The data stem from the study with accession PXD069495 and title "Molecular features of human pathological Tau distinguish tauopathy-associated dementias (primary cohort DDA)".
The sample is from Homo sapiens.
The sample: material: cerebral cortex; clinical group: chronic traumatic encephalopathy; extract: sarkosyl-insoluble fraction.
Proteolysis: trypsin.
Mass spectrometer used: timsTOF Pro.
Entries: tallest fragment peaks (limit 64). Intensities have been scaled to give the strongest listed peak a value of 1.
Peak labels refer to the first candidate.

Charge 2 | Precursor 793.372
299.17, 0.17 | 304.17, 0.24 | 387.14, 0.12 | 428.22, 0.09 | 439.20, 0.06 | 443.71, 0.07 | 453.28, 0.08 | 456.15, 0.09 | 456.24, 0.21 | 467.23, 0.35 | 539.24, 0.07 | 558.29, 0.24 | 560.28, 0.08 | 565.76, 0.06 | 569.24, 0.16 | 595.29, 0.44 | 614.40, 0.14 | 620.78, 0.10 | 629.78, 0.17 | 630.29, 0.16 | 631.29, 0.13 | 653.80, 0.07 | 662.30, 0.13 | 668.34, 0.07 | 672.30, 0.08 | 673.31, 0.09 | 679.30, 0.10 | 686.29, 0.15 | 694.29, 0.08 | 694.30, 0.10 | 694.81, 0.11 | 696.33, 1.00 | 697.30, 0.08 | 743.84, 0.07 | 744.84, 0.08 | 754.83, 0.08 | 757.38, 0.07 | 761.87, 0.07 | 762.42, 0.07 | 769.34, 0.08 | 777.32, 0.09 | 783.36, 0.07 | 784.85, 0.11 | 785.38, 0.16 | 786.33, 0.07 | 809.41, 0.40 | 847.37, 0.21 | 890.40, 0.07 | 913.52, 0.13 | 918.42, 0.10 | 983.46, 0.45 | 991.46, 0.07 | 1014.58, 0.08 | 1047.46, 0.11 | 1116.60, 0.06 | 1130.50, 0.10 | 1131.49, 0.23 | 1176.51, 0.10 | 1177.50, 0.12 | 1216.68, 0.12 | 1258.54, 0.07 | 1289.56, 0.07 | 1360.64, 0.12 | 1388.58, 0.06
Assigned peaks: 304.17 is y2 +ER, 467.23 is y3 +Y, 595.29 is y4 +Q, 696.33 is y5 +T, 809.41 is y6 +I, 983.46 is y7 +C[Propionamide], 1130.50 is y8 +M[Oxidation], 565.76 is y8 2+, 1258.54 is y9 +Q, 629.78 is y9 2+, 694.30 is y10 2+ +E, 743.84 is y11 2+ +V, 456.24 is b4, 777.32 is b6 +M[Oxidation]C[Propionamide], 890.40 is b7 +I, 991.46 is b8 +T, 679.30 is y5-NH3, 620.78 is y9-H2O 2+, 662.30 is y10-CH4SO 2+, 784.85 is precursor-NH3 2+, 694.81 is y10 2+ isotope
Putative IDs:
* VVEQM[Oxidation]C[Propionamide]ITQYER - secure
Mods: oxidation on M5 and propionamide on C6; Molecular formula: C66H108N18O23S2; Theoretical neutral mass: 1584.7276 Da; Explained intensity: 49%; Protein's organism: Homo sapiens; Observed mass: 1584.729 Da; Order not fixed by the main ion series: E11-R12